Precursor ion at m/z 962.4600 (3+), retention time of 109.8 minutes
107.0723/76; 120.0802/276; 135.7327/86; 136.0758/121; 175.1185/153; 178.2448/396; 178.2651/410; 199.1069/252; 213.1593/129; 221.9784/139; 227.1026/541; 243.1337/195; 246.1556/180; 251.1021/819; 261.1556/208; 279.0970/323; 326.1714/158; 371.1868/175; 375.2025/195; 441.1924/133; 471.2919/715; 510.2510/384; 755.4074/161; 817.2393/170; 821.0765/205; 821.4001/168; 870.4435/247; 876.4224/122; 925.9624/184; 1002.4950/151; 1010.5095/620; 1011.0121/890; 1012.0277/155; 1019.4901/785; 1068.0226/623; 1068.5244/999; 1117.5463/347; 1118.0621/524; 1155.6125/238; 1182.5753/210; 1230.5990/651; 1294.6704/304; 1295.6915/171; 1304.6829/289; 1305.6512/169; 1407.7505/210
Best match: DYFPEVN[+0.9840]GIVFLVDAADPERFDEAR
Confidence: less likely, 35%
Other possibilities: another sequence or form (more likely than not, 65%)
Observed mass: 2884.358 Da
Explained peaks: 120.0802 -> immonium F, 136.0758 -> immonium Y, 175.1185 -> y1, 246.1556 -> y2, 251.1021 -> a2, 279.0970 -> b2, 326.1714 -> int. PEV, 375.2025 -> y3, 510.2510 -> y8^2, 1010.5095 -> y18^2, 1011.0121 -> y18^2 13C, 1019.4901 -> y8, 1068.0226 -> y19^2, 1068.5244 -> y19^2 13C, 1117.5463 -> y20^2, 1230.5990 -> y22^2

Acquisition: Sample details: organism: Saccharomyces cerevisiae. Peptides were produced with trypsin as the protease. Peptide fragmentation: HCD.